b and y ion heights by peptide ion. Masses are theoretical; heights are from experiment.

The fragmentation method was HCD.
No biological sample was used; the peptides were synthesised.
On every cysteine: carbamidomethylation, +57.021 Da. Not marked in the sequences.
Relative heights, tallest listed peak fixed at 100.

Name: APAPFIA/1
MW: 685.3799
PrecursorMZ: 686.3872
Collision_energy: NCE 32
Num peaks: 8
169.097 41 b2
203.139 18 y2
240.134 16 b3
337.187 14 b4
447.260 100 y4
484.255 18 b5
597.340 25 b6
615.350 13 y6

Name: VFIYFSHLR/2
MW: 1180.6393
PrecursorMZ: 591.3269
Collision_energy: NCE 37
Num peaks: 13
175.119 18 y1
247.144 61 b2
288.203 6 y2
330.185 3 y5^2
360.228 6 b3
411.716 7 y6^2
425.262 8 y3
468.259 1 y7^2
512.294 26 y4
659.362 56 y5
822.426 100 y6
935.510 60 y7
1082.578 11 y8

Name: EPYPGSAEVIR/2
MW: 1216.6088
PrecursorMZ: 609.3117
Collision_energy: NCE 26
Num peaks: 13
175.119 5 y1
227.103 3 b2
288.203 4 y2
387.271 4 y3
390.166 3 b3
414.732 100 y8^2
496.264 34 y9^2
516.314 8 y4
587.351 13 y5
674.383 9 y6
731.405 18 y7
828.457 63 y8
991.521 10 y9

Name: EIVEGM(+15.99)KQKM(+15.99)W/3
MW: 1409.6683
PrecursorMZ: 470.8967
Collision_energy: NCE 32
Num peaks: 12
205.097 35 y1
243.134 14 b2
352.133 44 y2
368.694 9 y5^2
442.212 15 y6^2
470.723 100 y7^2
480.228 25 y3
535.244 88 y8^2
584.778 84 y9^2
608.286 14 y4
736.381 35 y5
940.438 26 y7

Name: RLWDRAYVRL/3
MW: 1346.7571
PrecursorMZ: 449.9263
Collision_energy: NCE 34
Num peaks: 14
132.102 66 y1
270.192 16 b2
288.203 12 y2
364.204 34 b5^2
387.271 34 y3
389.240 62 y6^2
456.272 22 b3
481.254 38 b7^2
530.788 34 b8^2
539.793 88 y8^2
550.335 41 y4
571.299 100 b4
596.335 38 y9^2
621.372 59 y5

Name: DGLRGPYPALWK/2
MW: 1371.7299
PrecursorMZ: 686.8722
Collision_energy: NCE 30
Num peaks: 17
147.113 33 y1
286.140 2 b3
333.192 62 y2
428.719 9 b8^2
442.241 7 b4
446.276 8 y3
464.238 11 b9^2
520.780 9 b10^2
613.819 6 b11^2
614.366 15 y5
629.359 81 y11^2
759.378 25 b7
874.482 2 y7
927.468 45 b9
931.504 8 y8
1040.552 100 b10
1226.632 27 b11

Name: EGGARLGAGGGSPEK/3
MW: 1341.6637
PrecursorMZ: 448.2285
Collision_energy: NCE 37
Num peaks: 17
147.113 25 y1
187.108 3 y3^2
230.624 2 y4^2
276.155 14 y2
373.208 100 y3
442.223 3 b11^2
460.240 17 y4
514.778 2 y11^2
517.262 19 y5
550.296 3 y12^2
574.283 24 y6
578.807 5 y13^2
607.318 6 y14^2
631.305 50 y7
702.342 6 y8
759.363 8 y9
1067.523 2 b13

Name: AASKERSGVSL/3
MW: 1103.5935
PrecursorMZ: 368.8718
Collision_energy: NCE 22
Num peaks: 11
132.102 31 y1
143.081 13 b2
219.134 18 y2
230.114 3 b3
394.206 2 b8^2
438.251 2 y8^2
443.741 36 b9^2
481.767 12 y9^2
487.251 100 b5
517.285 8 y10^2
886.474 1 b9

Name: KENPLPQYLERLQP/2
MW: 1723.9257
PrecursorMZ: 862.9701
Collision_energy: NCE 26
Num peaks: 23
116.071 5 y1
244.129 2 y2
258.145 3 b2
372.188 24 b3
469.241 2 b4
513.314 7 y4
572.311 6 y9^2
582.325 35 b5
628.854 3 y10^2
642.357 3 y5
677.380 4 y11^2
684.867 2 b11^2
734.401 11 y12^2
741.409 8 b12^2
755.441 3 y6
798.923 3 y13^2
805.438 100 b13^2
807.436 3 b7
918.504 6 y7
1046.563 4 y8
1143.616 78 y9
1353.753 19 y11
1467.795 3 y12

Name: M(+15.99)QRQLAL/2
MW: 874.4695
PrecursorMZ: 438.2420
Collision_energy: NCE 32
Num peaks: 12
132.102 57 y1
203.139 35 y2
276.101 4 b2
280.634 72 b4^2
337.176 12 b5^2
372.695 2 b6^2
432.202 19 b3
560.261 100 b4
600.383 11 y5
673.345 52 b5
728.441 4 y6
744.382 24 b6

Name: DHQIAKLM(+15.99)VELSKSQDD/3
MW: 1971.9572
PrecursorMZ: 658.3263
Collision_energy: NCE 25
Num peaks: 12
134.045 18 y1
253.093 100 b2
381.152 36 b3
494.236 18 b4
565.273 9 b5
591.303 18 b10^2
679.289 18 y6
740.372 27 y13^2
792.373 27 y7
796.914 36 y14^2
860.943 55 y15^2
921.416 18 y8

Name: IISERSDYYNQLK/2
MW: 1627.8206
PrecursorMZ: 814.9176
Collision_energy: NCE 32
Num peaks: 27
147.113 62 y1
227.175 32 b2
260.197 55 y2
314.207 4 b3
388.255 13 y3
502.298 22 y4
564.272 5 b9^2
593.796 10 y9^2
599.351 12 b5
621.293 23 b10^2
665.362 10 y5
685.323 35 b11^2
686.383 6 b6
701.833 13 y11^2
741.865 5 b12^2
758.376 15 y12^2
801.410 77 b7
828.425 28 y6
943.452 5 y7
964.473 60 b8
1030.484 9 y8
1127.537 86 b9
1186.585 4 y9
1241.580 100 b10
1369.638 88 b11
1402.660 25 y11
1482.722 32 b12

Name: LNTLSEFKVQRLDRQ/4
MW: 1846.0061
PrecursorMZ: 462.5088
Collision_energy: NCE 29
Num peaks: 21
228.134 15 b2
266.148 1 y4^2
303.178 8 y2
329.182 4 b3
397.232 10 y9^3
408.228 4 y6^2
440.246 2 y10^3
457.762 16 y7^2
469.256 28 y11^3
506.951 18 y12^3
515.619 6 b13^3
521.809 11 y8^2
529.298 3 b5
540.634 27 y13^3
578.648 14 y14^3
595.344 22 y9^2
659.865 16 y10^2
703.381 100 y11^2
759.923 26 y12^2
810.447 3 y13^2
815.448 5 y6